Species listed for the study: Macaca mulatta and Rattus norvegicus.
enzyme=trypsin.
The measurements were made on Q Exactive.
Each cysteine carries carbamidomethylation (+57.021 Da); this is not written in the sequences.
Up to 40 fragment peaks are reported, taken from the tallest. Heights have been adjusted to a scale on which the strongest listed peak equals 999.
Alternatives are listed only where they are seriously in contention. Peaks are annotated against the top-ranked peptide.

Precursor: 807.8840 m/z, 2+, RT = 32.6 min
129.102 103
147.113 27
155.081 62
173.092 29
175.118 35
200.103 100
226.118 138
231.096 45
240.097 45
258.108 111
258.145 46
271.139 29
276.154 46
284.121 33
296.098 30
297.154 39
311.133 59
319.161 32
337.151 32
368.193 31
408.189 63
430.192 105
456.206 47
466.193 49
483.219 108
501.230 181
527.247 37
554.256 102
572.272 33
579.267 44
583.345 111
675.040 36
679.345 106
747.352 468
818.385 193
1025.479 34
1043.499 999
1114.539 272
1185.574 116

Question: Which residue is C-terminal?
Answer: Lysine, symbol K.

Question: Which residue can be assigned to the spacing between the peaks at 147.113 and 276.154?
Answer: Measured gap 129.041 versus residue mass 129.043: a match to glutamate (E).

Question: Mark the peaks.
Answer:
m/z 147.113: y1+ +K
m/z 276.154: y2+ +E
m/z 579.267: y5+ +SSE
m/z 747.352: y7+ +PA
m/z 818.385: y8+ +A
m/z 1043.499: y10+ +PQ
m/z 1114.539: y11+ +A
m/z 1185.574: y12+ +A
m/z 173.092: b2+ +AT
m/z 430.192: b4+ +EQ
m/z 501.230: b5+ +A
m/z 572.272: b6+ +A
m/z 129.102: y1-H2O+
m/z 258.145: y2-H2O+
m/z 1025.479: y10-H2O+
m/z 155.081: b2-H2O+
m/z 284.121: b3-H2O+
m/z 483.219: b5-H2O+
m/z 554.256: b6-H2O+
m/z 200.103: int QA
m/z 226.118: int PQ
m/z 231.096: int TE
m/z 240.097: int EQ-H2O
m/z 258.108: int EQ
m/z 271.139: int QAA
m/z 297.154: int APQ
m/z 368.193: int QAAP

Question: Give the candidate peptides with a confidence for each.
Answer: ATEQAAPQAPASSEEK 99%

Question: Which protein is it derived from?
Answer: Neuromodulin (EGK_11312, G7MKD0, Macaca mulatta), residues 156 to 171 (not unique: other genes encoding it, 1).

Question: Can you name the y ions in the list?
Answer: y1, y2, y5, y7, y8, y10, y11 and y12.